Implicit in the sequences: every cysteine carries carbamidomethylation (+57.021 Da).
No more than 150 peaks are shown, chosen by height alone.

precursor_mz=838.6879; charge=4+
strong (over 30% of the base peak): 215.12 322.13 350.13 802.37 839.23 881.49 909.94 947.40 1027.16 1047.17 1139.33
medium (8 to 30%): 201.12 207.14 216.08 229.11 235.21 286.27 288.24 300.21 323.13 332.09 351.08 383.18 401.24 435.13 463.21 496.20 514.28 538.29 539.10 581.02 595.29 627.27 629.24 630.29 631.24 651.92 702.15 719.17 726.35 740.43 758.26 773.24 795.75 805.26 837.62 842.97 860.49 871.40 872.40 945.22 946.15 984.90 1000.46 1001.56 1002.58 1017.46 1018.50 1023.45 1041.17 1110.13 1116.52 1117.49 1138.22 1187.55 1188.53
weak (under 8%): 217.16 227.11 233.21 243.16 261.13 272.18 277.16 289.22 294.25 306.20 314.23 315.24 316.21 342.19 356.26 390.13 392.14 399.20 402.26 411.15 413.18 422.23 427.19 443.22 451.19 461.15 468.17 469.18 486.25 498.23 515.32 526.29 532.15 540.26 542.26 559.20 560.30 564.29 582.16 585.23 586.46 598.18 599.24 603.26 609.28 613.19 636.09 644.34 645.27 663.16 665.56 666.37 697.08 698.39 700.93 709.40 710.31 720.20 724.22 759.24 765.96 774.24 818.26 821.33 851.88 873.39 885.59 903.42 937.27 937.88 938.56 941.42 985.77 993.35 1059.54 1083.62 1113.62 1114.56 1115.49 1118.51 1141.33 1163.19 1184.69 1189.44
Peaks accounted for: y2 +FR 322.13, y9++ 581.02, y18++ 1001.56, y21++ +GTD 1138.22, b2 +TL 215.12, b3 +A 286.27, b4 +D 401.24, b5 +I 514.28, b6 +L 627.27, b7 +A 698.39, b4-H2O 383.18, b5-H2O 496.20, b11-H2O 1116.52, y6-NH3 or y14++ 802.37, b4 isotope 402.26, b5 isotope 515.32, b11-H2O isotope 1117.49
Possible identities:
* TLADILAELHGTDQISAGQSGIEVIRPEDFR (99%)
Modifications: none
Elemental formula: C145H235N41O50
Calculated monoisotopic mass: 3350.7106 Da
Precursor error: +3.5 ppm
Backbone bonds with an ion: 10 of 30
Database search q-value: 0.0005
Residues whose order the peaks leave open: T1-L2, E8-H10, G11-D13, Q14-I22, E23-D29, F30-R31

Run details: The sample material stems from Bacillus subtilis subsp. subtilis NCIB 3610 = ATCC 6051 = DSM 10. Recorded for this sample: strain: NCIB 3610; material: pellicle biofilm cells; time: 28 h. Protein cleavage by trypsin. The experiment used HCD for fragmentation. Fragment m/z values are accurate only to about 0.5.